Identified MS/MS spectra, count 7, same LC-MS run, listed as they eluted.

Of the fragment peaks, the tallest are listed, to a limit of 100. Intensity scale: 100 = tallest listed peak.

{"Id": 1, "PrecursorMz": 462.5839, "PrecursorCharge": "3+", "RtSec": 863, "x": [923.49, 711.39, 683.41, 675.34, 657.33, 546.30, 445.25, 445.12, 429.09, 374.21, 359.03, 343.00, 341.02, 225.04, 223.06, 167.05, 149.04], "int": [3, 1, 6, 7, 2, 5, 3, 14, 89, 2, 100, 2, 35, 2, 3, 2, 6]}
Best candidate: KKEEPVETAAQR
Conf.: very likely
From protein: Small ribosomal subunit protein mS31 (mRpS31, Q95S88)
Species: Drosophila melanogaster
Order taken from the database: K1-V6, A10-R12
Assignments: {"y3": 374.21, "y4": 445.25, "y5": 546.30, "y6-18": 657.33, "y6": 675.34, "b8-18": 923.49}

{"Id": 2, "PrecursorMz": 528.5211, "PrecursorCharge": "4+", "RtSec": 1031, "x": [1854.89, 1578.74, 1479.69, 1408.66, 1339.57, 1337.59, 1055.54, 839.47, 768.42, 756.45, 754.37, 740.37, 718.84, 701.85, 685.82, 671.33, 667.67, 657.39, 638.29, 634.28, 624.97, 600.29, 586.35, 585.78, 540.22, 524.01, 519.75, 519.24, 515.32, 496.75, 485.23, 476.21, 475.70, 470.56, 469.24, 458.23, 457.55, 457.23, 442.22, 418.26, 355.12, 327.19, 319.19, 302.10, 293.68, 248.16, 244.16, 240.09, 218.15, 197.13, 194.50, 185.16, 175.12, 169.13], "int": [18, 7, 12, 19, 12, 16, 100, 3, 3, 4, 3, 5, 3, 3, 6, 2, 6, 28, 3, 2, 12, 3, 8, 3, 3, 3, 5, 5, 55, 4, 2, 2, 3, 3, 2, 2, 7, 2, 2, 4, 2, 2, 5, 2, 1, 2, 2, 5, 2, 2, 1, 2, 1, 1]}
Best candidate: QQDGEEPKKDEAVAAPVATK
Conf.: very likely
From protein: Failed axon connections (fax, Q95RI5)
Species: Drosophila melanogaster
Order taken from the database: Q1-A12, T19-K20
Assignments: {"b2-17": 240.09, "y2": 248.16, "internal DGE": 302.10, "y3": 319.19, "b3-17": 355.12, "y4": 418.26, "y5": 515.32, "parent-18(4+)": 524.01, "y6": 586.35, "b11-17(2+)": 634.28, "y7": 657.39, "y8": 756.45, "y15-18(2+)": 768.42, "b12-18": 1337.59, "b15-18": 1578.74}

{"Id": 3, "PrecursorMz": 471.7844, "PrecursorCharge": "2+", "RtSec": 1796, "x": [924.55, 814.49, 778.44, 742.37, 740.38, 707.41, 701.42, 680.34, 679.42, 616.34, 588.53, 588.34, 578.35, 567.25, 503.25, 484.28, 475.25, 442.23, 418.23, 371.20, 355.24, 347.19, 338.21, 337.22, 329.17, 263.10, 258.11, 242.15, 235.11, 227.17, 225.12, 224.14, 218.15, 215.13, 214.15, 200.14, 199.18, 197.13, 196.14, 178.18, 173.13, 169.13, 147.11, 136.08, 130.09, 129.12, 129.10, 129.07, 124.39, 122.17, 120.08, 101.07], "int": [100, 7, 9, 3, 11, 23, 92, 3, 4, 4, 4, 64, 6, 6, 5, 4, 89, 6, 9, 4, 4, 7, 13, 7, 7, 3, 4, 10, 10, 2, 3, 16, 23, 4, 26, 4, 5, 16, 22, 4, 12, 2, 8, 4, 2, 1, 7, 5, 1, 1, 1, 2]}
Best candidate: QILLGAEAK
Conf.: near certain
From protein: Nucleoplasmin-like protein (Nlp, Q27415)
Species: Drosophila melanogaster
Order taken from the database: none
Assignments: {"a1": 101.07, "internal GA": 129.07, "y1-18": 129.10, "y1-17": 130.09, "y1": 147.11, "internal IL-28": 199.18, "y2-18": 200.14, "a2": 214.15, "y2": 218.15, "b2-18": 224.14, "b2-17": 225.12, "internal IL": 227.17, "b2": 242.15, "internal GAE": 258.11, "b3-18": 337.22, "b3-17": 338.21, "y3": 347.19, "b3": 355.24, "y4": 418.23, "y5": 475.25, "y6": 588.34, "y7": 701.42, "b7-18": 707.41, "b8-18": 778.44, "y8": 814.49}

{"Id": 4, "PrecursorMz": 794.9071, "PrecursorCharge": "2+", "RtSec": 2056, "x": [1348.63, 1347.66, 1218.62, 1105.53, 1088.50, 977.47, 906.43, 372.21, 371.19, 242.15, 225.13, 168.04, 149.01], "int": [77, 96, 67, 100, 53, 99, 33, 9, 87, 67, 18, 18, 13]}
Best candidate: LQEIQAETESELAK
Conf.: very likely
From protein: Transport and Golgi organization protein 1 (Tango1, Q9VMA7)
Species: Drosophila melanogaster
Order taken from the database: L1-Q2, E7-K14
Assignments: {"b2-17": 225.13, "b2": 242.15, "b3": 371.19, "y8": 906.43, "y9": 977.47, "y10-17": 1088.50, "y10": 1105.53, "y11": 1218.62, "y12": 1347.66}

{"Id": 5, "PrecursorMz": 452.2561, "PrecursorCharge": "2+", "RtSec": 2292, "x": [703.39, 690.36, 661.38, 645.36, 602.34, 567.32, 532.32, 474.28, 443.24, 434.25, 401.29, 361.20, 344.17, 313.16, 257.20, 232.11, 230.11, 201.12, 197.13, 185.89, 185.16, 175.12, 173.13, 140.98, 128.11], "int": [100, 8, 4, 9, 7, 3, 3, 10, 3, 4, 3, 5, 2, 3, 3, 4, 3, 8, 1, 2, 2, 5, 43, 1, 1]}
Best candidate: TVTQLWR
Conf.: near certain
Order taken from the database: T1-V2
Assignments: {"a2": 173.13, "y1": 175.12, "b2": 201.12, "y2-17": 344.17, "y2": 361.20, "y3": 474.28, "y4": 602.34, "y5": 703.39}

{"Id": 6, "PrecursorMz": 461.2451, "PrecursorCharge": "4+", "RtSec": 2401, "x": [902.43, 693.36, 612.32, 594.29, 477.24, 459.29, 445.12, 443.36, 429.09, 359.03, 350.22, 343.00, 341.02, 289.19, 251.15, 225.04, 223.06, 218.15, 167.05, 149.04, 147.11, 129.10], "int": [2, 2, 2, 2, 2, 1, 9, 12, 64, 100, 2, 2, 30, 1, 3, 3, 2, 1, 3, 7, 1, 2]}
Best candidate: LHVFDISKPAC[Carbamidomethyl]DGLAAK
Conf.: very likely
Order taken from the database: L1-H2, F4-K8, P9-D12, G13-L14
Assignments: {"y1-18": 129.10, "y1": 147.11, "y2": 218.15, "b2": 251.15, "y3": 289.19, "b3": 350.22, "y5": 459.29, "y9": 902.43}

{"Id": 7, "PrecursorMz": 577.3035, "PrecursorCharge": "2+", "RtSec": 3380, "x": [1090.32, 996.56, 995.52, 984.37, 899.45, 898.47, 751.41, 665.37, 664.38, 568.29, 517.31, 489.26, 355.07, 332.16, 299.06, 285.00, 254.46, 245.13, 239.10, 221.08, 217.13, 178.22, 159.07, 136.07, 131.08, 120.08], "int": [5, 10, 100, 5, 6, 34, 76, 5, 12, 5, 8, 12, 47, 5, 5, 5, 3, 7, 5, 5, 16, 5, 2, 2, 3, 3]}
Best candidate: GTPFSFTLGAR
Conf.: near certain
From protein: peptidylprolyl isomerase (Dmel\CG14715, Q9VGK3)
Species: Drosophila melanogaster
Order taken from the database: G1-T2, T7-R11
Assignments: {"immonium F": 120.08, "a2": 131.08, "b2": 159.07, "internal PF-28": 217.13, "internal PF": 245.13, "internal PFS": 332.16, "y9-18(2+)": 489.26, "y5": 517.31, "parent-18(2+)": 568.29, "y6": 664.38, "y7": 751.41, "y8": 898.47, "y9": 995.52}

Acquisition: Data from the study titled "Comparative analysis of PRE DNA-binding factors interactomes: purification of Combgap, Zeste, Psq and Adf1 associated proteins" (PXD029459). Taxon: Drosophila melanogaster. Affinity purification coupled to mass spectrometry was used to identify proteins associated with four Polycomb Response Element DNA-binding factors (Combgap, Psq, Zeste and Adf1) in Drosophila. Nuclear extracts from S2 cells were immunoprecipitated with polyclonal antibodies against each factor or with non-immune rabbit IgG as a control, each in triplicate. Recorded for this sample: strain: S2 cells; material: nuclear extract; extract: immunoprecipitation eluate. For digestion, trypsin was used. The data come from Orbitrap Fusion Lumos.